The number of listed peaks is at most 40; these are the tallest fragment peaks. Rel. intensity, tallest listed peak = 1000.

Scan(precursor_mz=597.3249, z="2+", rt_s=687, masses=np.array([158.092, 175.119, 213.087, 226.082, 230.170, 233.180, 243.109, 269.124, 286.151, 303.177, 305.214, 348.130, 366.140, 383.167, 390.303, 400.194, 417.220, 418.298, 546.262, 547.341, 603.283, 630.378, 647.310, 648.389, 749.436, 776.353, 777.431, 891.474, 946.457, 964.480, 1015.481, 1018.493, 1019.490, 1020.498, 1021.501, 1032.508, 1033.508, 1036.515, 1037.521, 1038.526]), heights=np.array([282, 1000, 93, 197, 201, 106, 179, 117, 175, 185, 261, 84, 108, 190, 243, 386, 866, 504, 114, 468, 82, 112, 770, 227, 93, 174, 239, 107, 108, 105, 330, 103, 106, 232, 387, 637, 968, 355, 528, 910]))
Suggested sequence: (+304.21)-LETENQR
Reliability: confident, 99%
Chemical formula: C43[13C]7H85N13[15N]2O18; Calculated monoisotopic mass: 1192.6373 Da; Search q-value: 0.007; Protein: Adenylate cyclase type 8 (Adcy8, P40146); Protein positions: 360-366; Neutral mass: 1192.635 Da; Residues the ladder does not order: none
Marked peaks: 158.092 y1-17; 175.119 y1; 243.109 internal NQ; 286.151 y2-17; 303.177 y2; 305.214 tag ion; 390.303 a1; 400.194 y3-17; 417.220 y3; 418.298 b1; 546.262 y4; 547.341 b2; 630.378 b3-18; 647.310 y5; 648.389 b3; 749.436 a4; 776.353 y6; 777.431 b4; 891.474 b5

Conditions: The sample analysed here came from Rattus norvegicus. Sample conditions: material: whole brain. Enzyme: trypsin. Spectra were recorded on Orbitrap Fusion using HCD fragmentation.